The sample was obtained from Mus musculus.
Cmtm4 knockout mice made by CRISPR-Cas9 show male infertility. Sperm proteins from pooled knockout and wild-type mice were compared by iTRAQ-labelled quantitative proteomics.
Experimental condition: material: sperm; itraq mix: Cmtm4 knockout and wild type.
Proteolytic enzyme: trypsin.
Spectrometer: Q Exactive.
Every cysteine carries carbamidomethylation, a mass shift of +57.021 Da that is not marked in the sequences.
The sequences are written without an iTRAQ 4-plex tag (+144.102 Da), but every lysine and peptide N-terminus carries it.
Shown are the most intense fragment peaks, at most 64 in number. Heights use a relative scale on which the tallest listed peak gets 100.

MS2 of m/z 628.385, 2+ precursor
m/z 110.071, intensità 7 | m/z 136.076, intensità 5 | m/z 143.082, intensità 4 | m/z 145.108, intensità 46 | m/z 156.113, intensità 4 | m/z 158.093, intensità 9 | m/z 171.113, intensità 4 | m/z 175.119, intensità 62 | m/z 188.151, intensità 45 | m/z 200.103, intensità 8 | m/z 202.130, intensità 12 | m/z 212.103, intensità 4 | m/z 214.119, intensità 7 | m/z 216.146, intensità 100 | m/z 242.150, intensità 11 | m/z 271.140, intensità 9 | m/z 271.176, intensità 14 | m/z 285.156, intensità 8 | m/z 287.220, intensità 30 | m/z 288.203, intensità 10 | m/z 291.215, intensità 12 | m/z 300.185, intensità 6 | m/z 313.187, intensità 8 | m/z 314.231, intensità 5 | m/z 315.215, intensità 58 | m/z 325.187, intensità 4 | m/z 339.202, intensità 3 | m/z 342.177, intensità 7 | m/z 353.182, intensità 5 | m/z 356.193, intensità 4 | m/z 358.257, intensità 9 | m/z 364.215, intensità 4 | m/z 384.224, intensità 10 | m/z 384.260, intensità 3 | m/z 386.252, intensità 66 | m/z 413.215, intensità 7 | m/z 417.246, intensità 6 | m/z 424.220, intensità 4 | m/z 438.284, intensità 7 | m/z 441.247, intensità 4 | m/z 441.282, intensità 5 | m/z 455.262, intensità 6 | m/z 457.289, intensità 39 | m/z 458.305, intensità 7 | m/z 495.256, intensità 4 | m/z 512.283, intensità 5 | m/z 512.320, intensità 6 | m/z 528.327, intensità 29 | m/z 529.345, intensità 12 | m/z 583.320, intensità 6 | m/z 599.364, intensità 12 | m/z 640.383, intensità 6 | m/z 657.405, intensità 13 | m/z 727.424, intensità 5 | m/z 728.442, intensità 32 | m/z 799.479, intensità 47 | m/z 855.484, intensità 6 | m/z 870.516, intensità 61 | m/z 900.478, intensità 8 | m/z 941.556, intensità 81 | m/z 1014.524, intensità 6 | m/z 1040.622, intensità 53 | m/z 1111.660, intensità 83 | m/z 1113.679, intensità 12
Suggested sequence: AVAAAAQAGLLR
Confidence: 99%
Mods: only the fixed ones
Elemental formula: C52[13C]3H98N17[15N]O15
Matched intensity: 79%
Source protein: Secretory carrier-associated membrane protein 2 (Scamp2, Q9ERN0)
Organism: Mus musculus
Precursor neutral mass: 1254.755 Da
Peak labels: 143.082 -> AA internal | 145.108 -> tag ion | 158.093 -> y1-NH3+ | 171.113 -> VA internal | 175.119 -> y1+ | 188.151 -> a1+ | 200.103 -> AQ internal | 214.119 -> AAA internal | 216.146 -> b1+ | 242.150 -> VAA internal | 271.140 -> AAQ internal | 271.176 -> y2-NH3+ | 285.156 -> AAAA internal | 287.220 -> a2+ | 288.203 -> y2+ | 313.187 -> VAAA internal | 315.215 -> b2+ | 342.177 -> AAAQ internal | 358.257 -> a3+ | 384.260 -> y3-NH3+ | 386.252 -> b3+ | 441.282 -> y4-NH3+ | 457.289 -> b4+ | 458.305 -> y4+ | 512.320 -> y5-NH3+ | 528.327 -> b5+ | 529.345 -> y5+ | 599.364 -> b6+ | 640.383 -> y6-NH3+ | 657.405 -> y6+ | 727.424 -> b7+ | 728.442 -> y7+ | 799.479 -> y8+ | 855.484 -> b9+ | 870.516 -> y9+ | 941.556 -> y10+ | 1040.622 -> y11+